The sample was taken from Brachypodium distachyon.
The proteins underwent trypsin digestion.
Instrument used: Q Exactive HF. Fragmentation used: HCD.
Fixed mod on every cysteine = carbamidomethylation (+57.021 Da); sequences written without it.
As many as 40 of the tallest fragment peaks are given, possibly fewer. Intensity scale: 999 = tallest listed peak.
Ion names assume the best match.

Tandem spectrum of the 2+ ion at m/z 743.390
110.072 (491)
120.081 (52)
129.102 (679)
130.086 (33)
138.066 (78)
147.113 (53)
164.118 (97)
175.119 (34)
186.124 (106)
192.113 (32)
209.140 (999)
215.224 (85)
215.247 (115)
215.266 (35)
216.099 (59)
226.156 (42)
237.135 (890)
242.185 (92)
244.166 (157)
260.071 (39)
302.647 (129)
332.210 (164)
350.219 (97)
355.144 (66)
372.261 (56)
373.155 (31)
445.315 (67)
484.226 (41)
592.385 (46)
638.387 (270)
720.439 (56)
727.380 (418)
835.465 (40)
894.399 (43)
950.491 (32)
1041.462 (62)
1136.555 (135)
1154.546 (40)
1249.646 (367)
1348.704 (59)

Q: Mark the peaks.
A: 147.11 y1 | 445.32 y4 | 592.39 y5 | 720.44 y6 | 835.47 y7 | 950.49 y8 | 1136.56 y10 | 1249.65 y11 | 1348.70 y12 | 237.14 b2 | 350.22 b3 | 894.40 b8 | 1041.46 b9 | 1154.55 b10 | 129.10 y1-18 | 130.09 y1-17 | 332.21 b3-18 | 209.14 a2 | 186.12 internal GK | 110.07 imm(H) | 120.08 imm(F)

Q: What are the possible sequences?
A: {"HVIGEDDQFIGKK": "99%"}

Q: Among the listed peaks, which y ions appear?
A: y1, y4, y5, y6, y7, y8, y10, y11 and y12.

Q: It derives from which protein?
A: Triosephosphate isomerase (LOC100829343, I1IS83), residues 147 to 159.

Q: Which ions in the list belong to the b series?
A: b2, b3, b8, b9 and b10.

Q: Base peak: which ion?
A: m/z 209.140 = a2; the first 2 residues (HV), charge 1+, minus CO.